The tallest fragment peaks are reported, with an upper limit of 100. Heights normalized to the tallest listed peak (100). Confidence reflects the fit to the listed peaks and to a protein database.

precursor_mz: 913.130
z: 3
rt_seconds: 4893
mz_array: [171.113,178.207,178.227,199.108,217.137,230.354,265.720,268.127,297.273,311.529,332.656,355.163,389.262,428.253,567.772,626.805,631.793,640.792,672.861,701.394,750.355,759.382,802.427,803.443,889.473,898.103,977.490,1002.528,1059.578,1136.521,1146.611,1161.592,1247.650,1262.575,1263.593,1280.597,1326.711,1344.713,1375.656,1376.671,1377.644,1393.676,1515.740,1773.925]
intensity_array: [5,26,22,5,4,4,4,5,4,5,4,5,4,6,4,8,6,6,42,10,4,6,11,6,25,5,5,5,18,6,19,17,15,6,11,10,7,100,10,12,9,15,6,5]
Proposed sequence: QAGFK(gg)ESDVGFIPTSGLSGENLITR
Reliability: fairly confident, 90%
Elemental formula: C119H189N33O41
Calculated monoisotopic mass: 2736.3719 Da
Intensity explained: 59%
Source protein: HBS1-like protein (HBS1L, Q9Y450)
Taxon: Homo sapiens
Observed mass: 2736.368 Da
Fragment annotation: 1344.713 (y13) | 672.861 (y13(2+)) | 889.473 (y8) | 1146.611 (y11) | 1059.578 (y10) | 1247.650 (y12) | 1393.676 (b12) | 1376.671 (b12-18 13C) | 1280.597 (b11) | 1375.656 (b12-18) | 1326.711 (y13-18) | 631.793 (b11-18(2+)) | 1262.575 (b11-18) | 640.792 (b11(2+)) | 199.108 (internal-PT) | 171.113 (internal-GL)

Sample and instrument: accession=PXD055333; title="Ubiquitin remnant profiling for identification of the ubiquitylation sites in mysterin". The analysed material came from Homo sapiens. The sample: strain: HEK293T; material: cells; genotype: mysterin wild type overexpression; extract: K-ε-GG ubiquitin remnant peptide enrichment. The enzyme used for digestion was trypsin. Mass spectrometer Orbitrap Fusion Lumos, fragmentation HCD.